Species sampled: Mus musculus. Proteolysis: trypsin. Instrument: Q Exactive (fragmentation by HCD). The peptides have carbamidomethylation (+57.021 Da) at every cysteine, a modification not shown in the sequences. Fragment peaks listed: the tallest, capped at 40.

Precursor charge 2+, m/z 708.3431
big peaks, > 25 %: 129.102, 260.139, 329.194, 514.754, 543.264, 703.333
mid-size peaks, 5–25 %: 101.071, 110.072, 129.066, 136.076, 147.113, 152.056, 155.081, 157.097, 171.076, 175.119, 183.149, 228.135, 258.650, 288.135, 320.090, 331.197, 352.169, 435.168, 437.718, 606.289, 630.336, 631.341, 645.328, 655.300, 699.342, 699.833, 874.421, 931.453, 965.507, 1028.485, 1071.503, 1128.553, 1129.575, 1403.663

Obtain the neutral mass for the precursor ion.
Taking the proton mass 1.00728 off the m/z and then multiplying by 2 gives 1414.672 Da.

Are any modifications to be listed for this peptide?
Yes, report oxidation on M9.

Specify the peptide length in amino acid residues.
Residue count: 15.

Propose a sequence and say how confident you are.
GVSSGPGPM[Oxidation]GLMGPR (0.95)

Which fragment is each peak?
129.102: a2 | 155.081: internal-GP | 157.097: b2 | 175.119: y1 | 329.194: y3 | 437.718: y8^2 | 514.754: y10^2 | 543.264: y11^2 | 630.336: y6 | 699.342: precursor-H2O^2 | 699.833: precursor-NH3^2 | 874.421: y8 | 931.453: y9 | 1028.485: y10

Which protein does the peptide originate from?
Collagen alpha-2(I) chain (Col1a2, Q01149), residues 91 to 105.